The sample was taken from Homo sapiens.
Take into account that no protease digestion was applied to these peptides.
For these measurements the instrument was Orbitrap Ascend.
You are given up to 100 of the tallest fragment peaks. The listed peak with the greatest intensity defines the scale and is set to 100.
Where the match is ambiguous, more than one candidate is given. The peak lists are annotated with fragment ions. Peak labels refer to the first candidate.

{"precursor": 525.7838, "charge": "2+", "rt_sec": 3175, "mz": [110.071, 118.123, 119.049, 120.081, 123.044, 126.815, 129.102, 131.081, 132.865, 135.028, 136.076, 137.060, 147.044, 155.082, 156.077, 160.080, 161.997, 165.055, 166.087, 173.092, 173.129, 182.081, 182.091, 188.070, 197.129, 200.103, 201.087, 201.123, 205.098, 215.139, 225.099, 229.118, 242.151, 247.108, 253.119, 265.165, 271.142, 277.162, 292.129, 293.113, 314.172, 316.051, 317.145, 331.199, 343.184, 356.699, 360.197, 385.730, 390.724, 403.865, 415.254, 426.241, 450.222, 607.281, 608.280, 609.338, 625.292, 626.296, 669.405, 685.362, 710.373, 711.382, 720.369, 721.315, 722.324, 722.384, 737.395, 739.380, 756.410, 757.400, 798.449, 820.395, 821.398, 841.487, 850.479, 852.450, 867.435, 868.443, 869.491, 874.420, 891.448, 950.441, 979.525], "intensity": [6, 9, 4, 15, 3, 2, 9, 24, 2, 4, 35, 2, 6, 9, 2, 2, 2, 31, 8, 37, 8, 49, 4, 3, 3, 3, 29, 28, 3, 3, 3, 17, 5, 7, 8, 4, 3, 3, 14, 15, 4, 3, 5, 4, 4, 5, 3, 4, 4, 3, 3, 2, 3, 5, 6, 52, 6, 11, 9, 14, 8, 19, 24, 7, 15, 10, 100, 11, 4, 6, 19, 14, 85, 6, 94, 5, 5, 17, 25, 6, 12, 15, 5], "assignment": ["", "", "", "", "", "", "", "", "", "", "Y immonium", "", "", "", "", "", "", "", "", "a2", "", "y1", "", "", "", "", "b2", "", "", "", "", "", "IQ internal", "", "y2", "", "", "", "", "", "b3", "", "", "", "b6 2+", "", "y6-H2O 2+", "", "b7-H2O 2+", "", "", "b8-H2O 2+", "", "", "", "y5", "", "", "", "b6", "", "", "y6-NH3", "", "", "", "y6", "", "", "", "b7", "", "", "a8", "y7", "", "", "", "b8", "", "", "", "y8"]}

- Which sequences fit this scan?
  1. AEIQSRLAY 99%

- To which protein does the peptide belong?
  Patatin-like phospholipase domain-containing protein 6 (PNPLA6, Q8IY17), residues 1197 to 1205.

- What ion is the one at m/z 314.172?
  Ion: b3. m/z: 314.172. Corresponds to the first 3 residues (AEI), charge 1+.

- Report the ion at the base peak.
  At m/z 737.395: y6, corresponding to the last 6 residues (QSRLAY), charge 1+.